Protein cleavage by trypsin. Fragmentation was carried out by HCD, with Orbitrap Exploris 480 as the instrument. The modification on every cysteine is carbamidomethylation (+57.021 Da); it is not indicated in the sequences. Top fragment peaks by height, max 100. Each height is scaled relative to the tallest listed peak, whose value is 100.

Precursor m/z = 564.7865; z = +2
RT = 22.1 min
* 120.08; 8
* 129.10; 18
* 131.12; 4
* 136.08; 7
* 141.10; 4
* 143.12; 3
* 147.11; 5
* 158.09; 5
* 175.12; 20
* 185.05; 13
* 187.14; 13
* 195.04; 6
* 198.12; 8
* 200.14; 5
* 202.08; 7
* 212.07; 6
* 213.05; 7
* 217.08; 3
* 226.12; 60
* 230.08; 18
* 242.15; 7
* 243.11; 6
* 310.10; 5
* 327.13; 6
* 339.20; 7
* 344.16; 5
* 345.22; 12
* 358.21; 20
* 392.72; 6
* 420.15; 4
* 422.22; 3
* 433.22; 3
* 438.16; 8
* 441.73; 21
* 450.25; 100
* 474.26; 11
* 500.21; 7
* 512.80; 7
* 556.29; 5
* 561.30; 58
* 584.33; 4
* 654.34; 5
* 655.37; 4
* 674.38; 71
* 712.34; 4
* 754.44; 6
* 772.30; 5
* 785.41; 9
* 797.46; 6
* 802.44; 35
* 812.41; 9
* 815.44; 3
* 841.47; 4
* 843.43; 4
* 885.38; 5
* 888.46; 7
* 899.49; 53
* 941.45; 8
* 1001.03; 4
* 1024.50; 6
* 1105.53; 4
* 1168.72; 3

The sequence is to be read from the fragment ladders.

Precursor m/z 564.7865, charge 2+, neutral mass 1127.558 Da.

The y series is read from the C-terminus and starts from water plus a proton (19.018):
y1 175.12: +156.10 = R
y3 345.22: +170.10 = a gap that could be A + V, or G + L/I
y4 474.26: +129.04 = E
y5 561.30: +87.04 = S
y6 674.38: +113.08 = L/I
y7 802.44: +128.06 = Q
y8 899.49: +97.05 = P
From the end of the y ladder to the whole peptide (MH+): 229.08 = a gap that could be D + N

b series, N-terminal end first, starting from the mass of a proton (1.007):
b2 230.08: +229.07 = a gap that could be D + N
b3 327.13: +97.05 = P

What the steps support is [229.07 Da]PQLSE[170.10 Da]R; they leave the rest open. Leu and Ile weigh the same, so both are written L.

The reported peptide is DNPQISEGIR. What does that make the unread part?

Gap 229.07 -> DN (229.070)
Gap 170.10 -> GI (170.106)
Whole peptide: calculated 1127.557 Da, measured 1127.558.

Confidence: 0.99
Ions assigned: 450.25 y8^2+ | 674.38 y6 | 226.12 internal PQ | 561.30 y5 | 899.49 y8 | 802.44 y7 | 441.73 y8-NH3^2+ | 175.12 y1 | 230.08 b2 | 345.22 y3 | 474.26 y4 | 785.41 y7-NH3 | 438.16 b4-NH3 | 198.12 internal PQ-CO | 213.05 b2-NH3 | 339.20 internal PQI | 242.15 internal QI | 202.08 a2 | 392.72 y7-H2O^2+ | 212.07 b2-H2O | 327.13 b3 | 158.09 y1-NH3 | 310.10 b3-NH3 | 217.08 internal SE